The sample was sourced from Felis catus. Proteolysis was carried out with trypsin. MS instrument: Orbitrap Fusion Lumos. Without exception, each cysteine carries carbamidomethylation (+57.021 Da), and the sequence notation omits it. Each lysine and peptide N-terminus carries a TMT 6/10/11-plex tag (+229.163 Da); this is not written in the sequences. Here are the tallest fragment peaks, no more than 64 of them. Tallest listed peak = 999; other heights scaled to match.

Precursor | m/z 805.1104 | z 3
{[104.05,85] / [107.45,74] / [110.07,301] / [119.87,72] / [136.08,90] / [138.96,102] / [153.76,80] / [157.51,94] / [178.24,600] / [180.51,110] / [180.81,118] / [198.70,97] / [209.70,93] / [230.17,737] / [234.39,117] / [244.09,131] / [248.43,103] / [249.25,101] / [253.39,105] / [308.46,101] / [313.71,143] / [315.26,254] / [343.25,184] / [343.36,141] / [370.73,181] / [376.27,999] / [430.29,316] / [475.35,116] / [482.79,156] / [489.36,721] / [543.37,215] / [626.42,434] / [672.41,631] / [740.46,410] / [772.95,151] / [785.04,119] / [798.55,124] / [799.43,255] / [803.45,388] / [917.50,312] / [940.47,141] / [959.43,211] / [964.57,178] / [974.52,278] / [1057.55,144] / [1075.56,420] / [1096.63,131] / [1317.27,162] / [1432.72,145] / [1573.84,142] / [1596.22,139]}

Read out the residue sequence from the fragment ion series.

Neutral mass 2412.309 Da (precursor m/z 805.1104, 3+).

The y series goes from the C-terminus, and its starting value is water plus a proton (19.018):
y1 376.27: +357.25 = K(+229.16)
y2 489.36: +113.09 = L/I
y3 626.42: +137.06 = H
y4 740.46: +114.04 = N
y ion 1096.63: +356.17 = a gap that this step does not resolve
Remaining mass between the last y ion and MH+: 1316.69 = a gap that this step does not resolve

b series read N-terminus first; origin at a proton (1.007):
b1 343.25: +342.24 = L/I with the terminal +229.16
b2 430.29: +87.04 = S
b3 543.37: +113.08 = L/I
b4 672.41: +129.04 = E
b5 803.45: +131.04 = M
b6 917.50: +114.05 = N
b7 974.52: +57.02 = G
b8 1075.56: +101.04 = T
b ion 1432.72: +357.16 = a gap that this step does not resolve

Joining the ladders at b 1075.56 and y 1096.63: 242.13 = a gap that fits E + L/I (order open)
Joining the ladders at b 1432.72 and y 1096.63: 115.03 = D
Joining the ladders at b 1432.72 and y 740.46: 241.14 = a gap that fits L/I + Q (order open)

These singly charged ions give only part of the sequence: LSLEMNGT[gap 242.13]D[gap 241.14]NHLK. Any L could be I.

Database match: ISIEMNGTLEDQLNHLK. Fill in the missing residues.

LE accounts for the 242.13 gap (calc. 242.127).
QL accounts for the 241.14 gap (calc. 241.143).
Its calculated mass is 2412.309 Da, and the precursor gives 2412.309.

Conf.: secure
Marked peaks: imm. M 104.05 | imm. H 110.07 | cleaved tag 230.17 | internal DQ 244.09 | y3^2 313.71 | a1 315.26 | b1 343.25 | y4^2 370.73 | y1 376.27 | b2 430.29 | y6-NH3^2 482.79 | y2 489.36 | b3 543.37 | y3 626.42 | b4 672.41 | y4 740.46 | parent-NH3^3 799.43 | b5 803.45 | b6 917.50 | y6-NH3 964.57 | b7 974.52 | b8-H2O 1057.55 | b8 1075.56 | y7 1096.63 | b11 1432.72